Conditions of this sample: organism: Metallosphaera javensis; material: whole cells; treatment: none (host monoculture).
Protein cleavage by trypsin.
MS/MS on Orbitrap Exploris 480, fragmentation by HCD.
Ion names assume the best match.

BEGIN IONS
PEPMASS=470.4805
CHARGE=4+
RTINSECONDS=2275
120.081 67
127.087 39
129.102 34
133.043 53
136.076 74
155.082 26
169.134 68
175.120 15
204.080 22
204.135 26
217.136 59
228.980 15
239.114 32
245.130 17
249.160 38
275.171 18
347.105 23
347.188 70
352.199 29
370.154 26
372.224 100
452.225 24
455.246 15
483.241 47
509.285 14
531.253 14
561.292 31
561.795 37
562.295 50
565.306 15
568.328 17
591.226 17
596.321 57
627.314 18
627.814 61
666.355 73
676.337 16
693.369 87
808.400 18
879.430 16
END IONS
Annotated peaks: {"120.081": "F immonium", "129.102": "y1-18", "133.043": "C(cam) immonium", "204.135": "y2", "217.136": "a2", "239.114": "internal TH", "245.130": "b2", "275.171": "y3", "347.105": "internal C(+57.02)AD", "347.188": "b6(2+)", "352.199": "internal THL", "370.154": "internal MTH", "372.224": "y4", "455.246": "a4", "483.241": "b4", "509.285": "y5", "568.328": "a5", "591.226": "internal PFC(+57.02)AD", "596.321": "b5", "676.337": "y7-17", "693.369": "b6", "808.400": "y8", "879.430": "y9"}
Top candidate: LMTHLPFC(+57.02)ADPSHPAGK (confidence 99%)
PTMs: carbamidomethylation on C8; Order not shown by the fragments: L1-M2, T3-H4, F7-C8, D10-S12, G16-K17